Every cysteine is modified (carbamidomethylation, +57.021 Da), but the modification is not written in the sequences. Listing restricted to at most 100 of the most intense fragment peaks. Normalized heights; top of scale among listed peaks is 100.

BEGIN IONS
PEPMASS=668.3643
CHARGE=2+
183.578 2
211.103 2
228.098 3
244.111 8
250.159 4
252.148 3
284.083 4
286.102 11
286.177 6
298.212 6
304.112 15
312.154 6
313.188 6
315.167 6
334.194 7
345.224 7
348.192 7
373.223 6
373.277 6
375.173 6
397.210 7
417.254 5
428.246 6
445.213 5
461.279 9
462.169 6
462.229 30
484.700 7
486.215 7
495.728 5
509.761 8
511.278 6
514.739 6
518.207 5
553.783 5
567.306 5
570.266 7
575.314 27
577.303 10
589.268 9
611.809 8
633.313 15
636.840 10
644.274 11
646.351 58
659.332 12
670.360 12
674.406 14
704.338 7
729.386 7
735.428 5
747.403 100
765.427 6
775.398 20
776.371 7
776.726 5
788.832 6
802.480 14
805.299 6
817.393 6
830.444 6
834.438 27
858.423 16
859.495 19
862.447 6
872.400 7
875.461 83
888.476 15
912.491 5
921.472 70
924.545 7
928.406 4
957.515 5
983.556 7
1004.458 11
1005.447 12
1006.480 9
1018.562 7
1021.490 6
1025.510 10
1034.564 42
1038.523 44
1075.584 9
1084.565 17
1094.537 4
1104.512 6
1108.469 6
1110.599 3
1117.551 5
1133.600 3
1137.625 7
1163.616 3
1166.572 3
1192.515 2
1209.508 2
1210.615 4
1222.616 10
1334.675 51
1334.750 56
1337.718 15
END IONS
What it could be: {"LALYQTAIESAR": "99%"}
Mods: none; Error: -4.0 ppm; Matched intensity: 33%; Bond coverage: 6 of 11; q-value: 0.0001; Protein: Coiled-coil and C2 domain-containing protein 1A (CC2D1A, Q6P1N0); Order taken from the database: L1-L3, E9-R12
What each peak is: 462.229 [y4]; 575.314 [y5 +I]; 646.351 [y6 +A]; 747.403 [y7 +T]; 875.461 [y8 +Q]; 1038.523 [y9 +Y]; 298.212 [b3 +LAL]; 461.279 [b4 +Y]; 315.167 [y6-NH3 2+]; 729.386 [y7-H2O]; 858.423 [y8-NH3]; 1021.490 [y9-NH3]; 1133.600 [y10-H2O]; 567.306 [y10-H2O 2+]; 286.177 [int TAI]; 348.192 [int ALY]

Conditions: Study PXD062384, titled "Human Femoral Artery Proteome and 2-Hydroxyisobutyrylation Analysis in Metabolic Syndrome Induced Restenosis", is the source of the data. The sample analysed here came from Homo sapiens. Enzymatic digestion was performed using trypsin. Instrument: timsTOF Pro. Where isotope peaks gave a fragment's charge, it was converted to its singly charged m/z.